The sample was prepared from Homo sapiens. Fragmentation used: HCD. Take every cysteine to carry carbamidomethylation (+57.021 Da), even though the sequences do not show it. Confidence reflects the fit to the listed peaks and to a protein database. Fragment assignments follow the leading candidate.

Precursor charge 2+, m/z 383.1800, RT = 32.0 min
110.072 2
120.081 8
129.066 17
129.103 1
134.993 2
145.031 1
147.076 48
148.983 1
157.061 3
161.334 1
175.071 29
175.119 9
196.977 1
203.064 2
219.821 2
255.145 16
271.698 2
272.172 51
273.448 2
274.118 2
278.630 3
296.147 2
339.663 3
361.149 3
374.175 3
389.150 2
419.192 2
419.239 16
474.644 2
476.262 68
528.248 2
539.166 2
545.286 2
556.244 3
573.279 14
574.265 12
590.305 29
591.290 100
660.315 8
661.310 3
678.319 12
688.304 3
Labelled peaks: y1 175.119, y2 272.172, y3 419.239, y4 476.262, y5 591.290, y5²⁺ 296.147, y6 678.319, y6²⁺ 339.663, b2 175.071, y2-NH3 255.145, y5-NH3 574.265, y6-H2O 660.315, b2-H2O 157.061, a2 147.076, precursor-H2O²⁺ 374.175, internal SN(deam) 203.064, imm F 120.081
Peptide call: SSN(deam)GFPR
Certainty: firm
Lower-ranked matches: nothing close
Chemical formula: C32H48N10O12
Theoretical neutral mass: 764.3453 Da
Explained intensity: 79%
Bonds covered: 6 of 6
Protein match: Cytosolic arginine sensor for mTORC1 subunit 1 (CASTOR1, Q8WTX7)
Neutral mass: 764.345 Da